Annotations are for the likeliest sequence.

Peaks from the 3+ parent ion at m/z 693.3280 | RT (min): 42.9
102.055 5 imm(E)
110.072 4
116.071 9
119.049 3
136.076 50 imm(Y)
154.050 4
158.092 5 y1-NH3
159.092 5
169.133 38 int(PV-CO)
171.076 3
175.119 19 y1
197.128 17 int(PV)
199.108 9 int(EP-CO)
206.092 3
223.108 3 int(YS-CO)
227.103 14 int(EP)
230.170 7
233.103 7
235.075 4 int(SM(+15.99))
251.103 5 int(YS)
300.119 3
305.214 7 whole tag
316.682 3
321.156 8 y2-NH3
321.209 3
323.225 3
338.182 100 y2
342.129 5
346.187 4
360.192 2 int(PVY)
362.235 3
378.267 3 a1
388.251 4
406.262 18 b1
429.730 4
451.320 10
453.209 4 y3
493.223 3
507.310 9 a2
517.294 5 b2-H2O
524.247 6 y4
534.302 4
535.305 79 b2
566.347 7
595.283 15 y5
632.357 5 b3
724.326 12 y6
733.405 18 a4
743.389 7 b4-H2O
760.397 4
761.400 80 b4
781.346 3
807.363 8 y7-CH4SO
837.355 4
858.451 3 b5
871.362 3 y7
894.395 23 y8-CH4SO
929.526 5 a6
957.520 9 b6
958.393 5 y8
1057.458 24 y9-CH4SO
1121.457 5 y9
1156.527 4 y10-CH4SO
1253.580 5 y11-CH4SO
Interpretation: (+304.21)-TEPEPVYSM(+15.99)EAADYR
How sure: 99%
Mods: a TMTpro tag on the N-terminus and oxidation on M9 | Theoretical neutral mass: 2076.9635 Da | Precursor error: -0.6 ppm | Matched intensity: 85% | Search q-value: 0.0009 | Source protein: Src substrate cortactin (CTTN, Q14247) | Location: 440-454 | Organism: Homo sapiens | Peptide ends: one end was not made by the enzyme

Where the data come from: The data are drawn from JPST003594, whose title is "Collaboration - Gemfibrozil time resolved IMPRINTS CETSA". Taxon: Homo sapiens. Sample conditions: strain: PC3; fraction: 18. The protein sample was treated with trypsin for digestion. Fragmentation was carried out by HCD, with Q Exactive as the instrument.